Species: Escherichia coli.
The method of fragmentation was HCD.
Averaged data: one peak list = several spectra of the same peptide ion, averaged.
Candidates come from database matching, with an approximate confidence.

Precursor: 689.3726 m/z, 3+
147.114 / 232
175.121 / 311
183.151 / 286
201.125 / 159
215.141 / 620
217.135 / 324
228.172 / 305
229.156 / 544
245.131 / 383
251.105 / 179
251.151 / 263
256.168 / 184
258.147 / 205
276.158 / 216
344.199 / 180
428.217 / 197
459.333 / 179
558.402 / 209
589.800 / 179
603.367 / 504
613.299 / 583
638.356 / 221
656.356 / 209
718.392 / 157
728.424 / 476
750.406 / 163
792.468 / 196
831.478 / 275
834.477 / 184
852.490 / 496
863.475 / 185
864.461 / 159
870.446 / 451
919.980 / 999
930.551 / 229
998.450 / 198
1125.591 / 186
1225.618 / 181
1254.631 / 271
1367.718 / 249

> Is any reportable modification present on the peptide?
The answer is yes: a sodium ion in place of a proton on D11.

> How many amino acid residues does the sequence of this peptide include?
The peptide is 18 residues long.

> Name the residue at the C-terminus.
Lysine, written K.

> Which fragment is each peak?
147.114: y1 +K, 276.158: y2 +E, 728.424: y6, 1125.591: y9 +FD(+21.98)L, 1254.631: y10 +E, 1367.718: y11 +I, 870.446: y15^2, 919.980: y16^2 +V, 656.356: y17^3 +K, 228.172: b2 +VK, 1225.618: b11, 258.147: y2-H2O, 201.125: int TV, 251.105: int D(+21.98)L

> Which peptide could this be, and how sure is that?
VKVGDTVIEFDLPLLEEK and a sodium ion in place of a proton (+21.982 Da), position not fixed by the fragments, very high